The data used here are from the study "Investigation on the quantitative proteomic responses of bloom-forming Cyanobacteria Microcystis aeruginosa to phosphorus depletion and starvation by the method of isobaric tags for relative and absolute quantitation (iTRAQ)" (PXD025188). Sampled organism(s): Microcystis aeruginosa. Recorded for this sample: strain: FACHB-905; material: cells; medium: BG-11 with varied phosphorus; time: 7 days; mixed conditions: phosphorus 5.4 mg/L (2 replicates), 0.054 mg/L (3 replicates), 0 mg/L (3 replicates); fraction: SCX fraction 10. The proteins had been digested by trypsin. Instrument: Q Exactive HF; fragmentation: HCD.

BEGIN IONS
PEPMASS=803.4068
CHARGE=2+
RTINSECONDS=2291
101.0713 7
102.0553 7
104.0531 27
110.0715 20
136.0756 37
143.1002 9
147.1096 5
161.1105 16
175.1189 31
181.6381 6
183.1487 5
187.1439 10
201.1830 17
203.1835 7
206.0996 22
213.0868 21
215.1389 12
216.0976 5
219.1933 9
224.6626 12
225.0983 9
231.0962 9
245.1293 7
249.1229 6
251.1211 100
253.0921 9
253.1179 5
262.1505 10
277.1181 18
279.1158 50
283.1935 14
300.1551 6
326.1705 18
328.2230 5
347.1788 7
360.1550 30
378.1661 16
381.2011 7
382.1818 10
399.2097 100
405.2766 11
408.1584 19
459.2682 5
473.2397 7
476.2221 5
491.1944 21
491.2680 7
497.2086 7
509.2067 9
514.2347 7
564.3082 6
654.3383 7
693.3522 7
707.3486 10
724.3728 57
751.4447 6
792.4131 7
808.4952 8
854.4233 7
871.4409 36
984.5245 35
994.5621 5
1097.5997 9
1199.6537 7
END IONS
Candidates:
#1 MFETILFPIDHSR	high
Mods: none | Formula: C74H112N18O20S | Error: -1.9 ppm | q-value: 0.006 | Organism: Microcystis aeruginosa | Precursor neutral mass: 1604.799 Da | Order taken from the database: M1-F2, P8-I9
Peak labels: 399.2097 y3; 251.1211 a2; 724.3728 y6; 279.1158 b2; 871.4409 y7; 984.5245 y8; 175.1189 y1; 360.1550 internal FET-H2O; 104.0531 immonium M; 213.0868 internal ET-H2O; 491.1944 b4-H2O; 110.0715 immonium H; 408.1584 b3; 326.1705 internal PID; 277.1181 internal FE; 378.1661 internal FET; 215.1389 internal TI; 187.1439 internal TI-CO; 707.3486 y6-NH3; 262.1505 y2; 382.1818 y3-NH3; 231.0962 internal ET; 253.0921 internal DH; 1097.5997 y9; 225.0983 internal HS; 509.2067 b4; 514.2347 y4; 497.2086 y4-NH3; 473.2397 internal FPID; 245.1293 internal FP; 102.0553 immonium E; 381.2011 y3-H2O; 249.1229 internal FE-CO; 328.2230 internal TIL